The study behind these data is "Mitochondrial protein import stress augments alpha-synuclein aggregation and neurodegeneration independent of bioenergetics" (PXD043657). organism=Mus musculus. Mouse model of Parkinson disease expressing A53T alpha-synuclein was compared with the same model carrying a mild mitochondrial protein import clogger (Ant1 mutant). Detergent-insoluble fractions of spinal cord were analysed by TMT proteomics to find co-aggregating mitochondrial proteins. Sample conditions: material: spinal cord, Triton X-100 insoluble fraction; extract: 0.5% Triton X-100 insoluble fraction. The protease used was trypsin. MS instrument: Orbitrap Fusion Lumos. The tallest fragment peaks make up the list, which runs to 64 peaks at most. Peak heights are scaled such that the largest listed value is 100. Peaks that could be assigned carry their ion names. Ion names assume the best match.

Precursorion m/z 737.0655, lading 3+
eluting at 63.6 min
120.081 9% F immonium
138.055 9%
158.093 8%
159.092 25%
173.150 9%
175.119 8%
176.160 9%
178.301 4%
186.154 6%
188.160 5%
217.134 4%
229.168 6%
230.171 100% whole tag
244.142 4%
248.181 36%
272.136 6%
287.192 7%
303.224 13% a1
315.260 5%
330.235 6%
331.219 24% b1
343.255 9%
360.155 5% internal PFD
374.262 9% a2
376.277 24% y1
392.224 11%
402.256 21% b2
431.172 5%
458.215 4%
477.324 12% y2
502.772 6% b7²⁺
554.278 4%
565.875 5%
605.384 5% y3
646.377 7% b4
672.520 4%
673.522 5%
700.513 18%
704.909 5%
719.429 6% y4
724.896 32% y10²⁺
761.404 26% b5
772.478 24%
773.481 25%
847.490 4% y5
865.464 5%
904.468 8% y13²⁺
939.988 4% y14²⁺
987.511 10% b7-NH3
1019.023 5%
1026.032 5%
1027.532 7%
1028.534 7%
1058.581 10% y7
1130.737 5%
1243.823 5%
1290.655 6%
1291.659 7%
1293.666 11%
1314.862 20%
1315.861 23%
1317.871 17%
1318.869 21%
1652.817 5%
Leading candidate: (tmt)-TAPFDSRFPNQNQTK(tmt) - high
Modifications: a TMT 6/10/11-plex tag on the N-terminus and a TMT 6/10/11-plex tag on K15; Calculated mass: 2208.1693 Da; Error: +2.4 ppm; Explained intensity: 44%; Backbone bonds with an ion: 11 of 14; Organism: Mus musculus; Order not shown by the fragments: P3-F4, S6-R7, P9-N10